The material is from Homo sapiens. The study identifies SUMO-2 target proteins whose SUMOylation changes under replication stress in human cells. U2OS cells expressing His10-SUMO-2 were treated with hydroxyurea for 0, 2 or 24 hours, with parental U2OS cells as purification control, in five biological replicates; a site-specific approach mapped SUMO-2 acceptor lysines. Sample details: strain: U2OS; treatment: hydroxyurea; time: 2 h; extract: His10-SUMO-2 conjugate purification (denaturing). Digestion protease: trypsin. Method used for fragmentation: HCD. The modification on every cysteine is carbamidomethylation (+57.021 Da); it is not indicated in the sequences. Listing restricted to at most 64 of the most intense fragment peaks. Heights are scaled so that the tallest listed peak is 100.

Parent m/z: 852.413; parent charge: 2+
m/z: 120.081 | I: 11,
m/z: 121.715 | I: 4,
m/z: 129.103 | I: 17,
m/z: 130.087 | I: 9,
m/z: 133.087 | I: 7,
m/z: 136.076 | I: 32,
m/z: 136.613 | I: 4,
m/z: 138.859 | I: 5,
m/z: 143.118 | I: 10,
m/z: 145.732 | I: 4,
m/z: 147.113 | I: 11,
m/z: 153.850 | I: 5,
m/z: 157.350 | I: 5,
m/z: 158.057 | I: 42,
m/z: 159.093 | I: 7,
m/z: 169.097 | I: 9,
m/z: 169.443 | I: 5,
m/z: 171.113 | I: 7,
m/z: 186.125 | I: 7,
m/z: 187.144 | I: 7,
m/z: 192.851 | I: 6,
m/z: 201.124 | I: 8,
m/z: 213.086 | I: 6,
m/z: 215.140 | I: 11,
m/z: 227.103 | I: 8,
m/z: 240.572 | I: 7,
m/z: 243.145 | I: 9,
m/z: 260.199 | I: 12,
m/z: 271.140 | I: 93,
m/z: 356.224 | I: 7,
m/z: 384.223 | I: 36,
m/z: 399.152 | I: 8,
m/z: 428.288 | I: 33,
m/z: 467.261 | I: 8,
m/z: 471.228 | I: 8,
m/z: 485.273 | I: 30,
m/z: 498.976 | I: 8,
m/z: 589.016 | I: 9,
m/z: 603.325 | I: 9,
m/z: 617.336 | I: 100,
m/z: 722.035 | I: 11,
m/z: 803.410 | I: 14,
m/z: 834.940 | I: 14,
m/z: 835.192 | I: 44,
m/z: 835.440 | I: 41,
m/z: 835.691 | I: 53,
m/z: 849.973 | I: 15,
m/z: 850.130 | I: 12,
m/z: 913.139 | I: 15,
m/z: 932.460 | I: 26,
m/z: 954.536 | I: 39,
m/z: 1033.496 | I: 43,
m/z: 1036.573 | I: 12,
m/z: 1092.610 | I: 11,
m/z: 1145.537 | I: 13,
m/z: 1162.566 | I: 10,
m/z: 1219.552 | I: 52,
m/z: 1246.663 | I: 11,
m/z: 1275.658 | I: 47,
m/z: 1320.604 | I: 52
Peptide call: [Carbamyl]-NLLTGETEADPEMIK
ID confidence: confident
Mods: carbamylation on the N-terminus | Formula: C71H118N18O28S | Theoretical neutral mass: 1702.8084 Da | Protein: Putative lipid scramblase CLPTM1 (CLPTM1, O96005) | Position in protein: 210-224 | Protein's organism: Homo sapiens | Neutral mass: 1702.811 Da
Marked peaks:
m/z: 120.081 | I: 11 "?",
m/z: 121.715 | I: 4 "?",
m/z: 129.103 | I: 17 "y1-H2O",
m/z: 130.087 | I: 9 "y1-NH3",
m/z: 133.087 | I: 7 "?",
m/z: 136.076 | I: 32 "?",
m/z: 136.613 | I: 4 "?",
m/z: 138.859 | I: 5 "?",
m/z: 143.118 | I: 10 "?",
m/z: 145.732 | I: 4 "?",
m/z: 147.113 | I: 11 "y1",
m/z: 153.850 | I: 5 "?",
m/z: 157.350 | I: 5 "?",
m/z: 158.057 | I: 42 "b1",
m/z: 159.093 | I: 7 "?",
m/z: 169.097 | I: 9 "?",
m/z: 169.443 | I: 5 "?",
m/z: 171.113 | I: 7 "?",
m/z: 186.125 | I: 7 "?",
m/z: 187.144 | I: 7 "LT-CO internal",
m/z: 192.851 | I: 6 "?",
m/z: 201.124 | I: 8 "?",
m/z: 213.086 | I: 6 "DP internal",
m/z: 215.140 | I: 11 "LT internal",
m/z: 227.103 | I: 8 "PE internal",
m/z: 240.572 | I: 7 "?",
m/z: 243.145 | I: 9 "a2",
m/z: 260.199 | I: 12 "y2",
m/z: 271.140 | I: 93 "b2",
m/z: 356.224 | I: 7 "a3",
m/z: 384.223 | I: 36 "b3",
m/z: 399.152 | I: 8 "?",
m/z: 428.288 | I: 33 "?",
m/z: 467.261 | I: 8 "b4-H2O",
m/z: 471.228 | I: 8 "PEMI internal",
m/z: 485.273 | I: 30 "b4",
m/z: 498.976 | I: 8 "?",
m/z: 589.016 | I: 9 "?",
m/z: 603.325 | I: 9 "?",
m/z: 617.336 | I: 100 "y5",
m/z: 722.035 | I: 11 "?",
m/z: 803.410 | I: 14 "y7",
m/z: 834.940 | I: 14 "?",
m/z: 835.192 | I: 44 "?",
m/z: 835.440 | I: 41 "?",
m/z: 835.691 | I: 53 "?",
m/z: 849.973 | I: 15 "?",
m/z: 850.130 | I: 12 "?",
m/z: 913.139 | I: 15 "?",
m/z: 932.460 | I: 26 "?",
m/z: 954.536 | I: 39 "?",
m/z: 1033.496 | I: 43 "y9",
m/z: 1036.573 | I: 12 "?",
m/z: 1092.610 | I: 11 "?",
m/z: 1145.537 | I: 13 "?",
m/z: 1162.566 | I: 10 "?",
m/z: 1219.552 | I: 52 "y11",
m/z: 1246.663 | I: 11 "?",
m/z: 1275.658 | I: 47 "?",
m/z: 1320.604 | I: 52 "y12"